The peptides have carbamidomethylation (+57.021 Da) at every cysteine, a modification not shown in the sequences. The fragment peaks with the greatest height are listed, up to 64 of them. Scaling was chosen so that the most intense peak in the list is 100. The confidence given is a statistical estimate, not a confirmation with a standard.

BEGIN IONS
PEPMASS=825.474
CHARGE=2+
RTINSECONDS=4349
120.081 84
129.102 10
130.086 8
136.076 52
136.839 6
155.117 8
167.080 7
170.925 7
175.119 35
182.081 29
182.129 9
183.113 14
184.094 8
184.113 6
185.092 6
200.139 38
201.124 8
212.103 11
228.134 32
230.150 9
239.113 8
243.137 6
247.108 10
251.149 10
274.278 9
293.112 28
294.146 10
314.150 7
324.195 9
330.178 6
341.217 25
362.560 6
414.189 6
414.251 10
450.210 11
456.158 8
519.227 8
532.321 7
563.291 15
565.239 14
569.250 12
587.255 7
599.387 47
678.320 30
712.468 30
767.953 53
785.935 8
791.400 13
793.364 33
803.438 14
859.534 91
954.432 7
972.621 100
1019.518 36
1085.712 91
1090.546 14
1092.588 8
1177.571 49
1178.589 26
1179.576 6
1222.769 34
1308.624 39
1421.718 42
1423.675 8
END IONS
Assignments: 175.119 [y1 +R], 599.387 [y5], 712.468 [y6 +L], 859.534 [y7 +F], 972.621 [y8 +I], 1085.712 [y9 +L], 1222.769 [y10 +H], 767.953 [y13 2+ +PNT], 565.239 [b5], 678.320 [b6 +L], 791.400 [b7 +I], 185.092 [a2], 212.103 [internal PN], 239.113 [internal TH], 251.149 [internal HL], 450.210 [internal PNTH], 563.291 [internal PNTHL], 120.081 [imm. F]
Rank 1: DPNTHLIFLPTLLR (high, 99%)
PTMs: none; Formula: C77H124N20O20; Bond coverage: 8 of 13; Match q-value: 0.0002; From protein: Thioredoxin domain-containing protein 17 (cl, Q9VMQ9); Taxon: Drosophila melanogaster

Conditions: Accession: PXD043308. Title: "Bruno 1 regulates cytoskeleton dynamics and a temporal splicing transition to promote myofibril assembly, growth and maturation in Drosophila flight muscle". The analysed material came from Drosophila melanogaster. Recorded for this sample: material: flight muscle. Peptides were produced with trypsin as the protease. MS instrument: Q Exactive HF | fragmentation: HCD.